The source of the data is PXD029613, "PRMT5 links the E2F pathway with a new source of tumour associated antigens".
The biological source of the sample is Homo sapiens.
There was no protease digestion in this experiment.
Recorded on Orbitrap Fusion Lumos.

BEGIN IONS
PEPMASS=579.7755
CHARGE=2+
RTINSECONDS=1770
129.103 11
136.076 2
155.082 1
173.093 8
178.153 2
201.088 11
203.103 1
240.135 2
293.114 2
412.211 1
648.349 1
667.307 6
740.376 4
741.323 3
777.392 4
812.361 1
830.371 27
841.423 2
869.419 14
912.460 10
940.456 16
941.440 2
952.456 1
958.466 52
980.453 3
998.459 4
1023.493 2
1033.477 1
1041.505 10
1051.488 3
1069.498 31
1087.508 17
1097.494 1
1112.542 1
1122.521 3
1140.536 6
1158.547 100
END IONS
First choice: AEKYREYEA (confident)
Formula: C51H75N13O18 | Theoretical neutral mass: 1157.5353 Da | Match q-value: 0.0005 | Residues whose order the peaks leave open: none
Fragment assignments: 136.076: imm(Y), 173.093: a_2, 201.088: b_2, 293.114: EY internal, 648.349: b_5, 667.307: y_5, 777.392: b_6, 812.361: y_6-H2O, 830.371: y_6, 912.460: a_7, 940.456: b_7, 941.440: y_7-NH3, 958.466: y_7, 1041.505: a_8, 1051.488: b_8-H2O, 1069.498: b_8, 1087.508: y_8, 1158.547: parent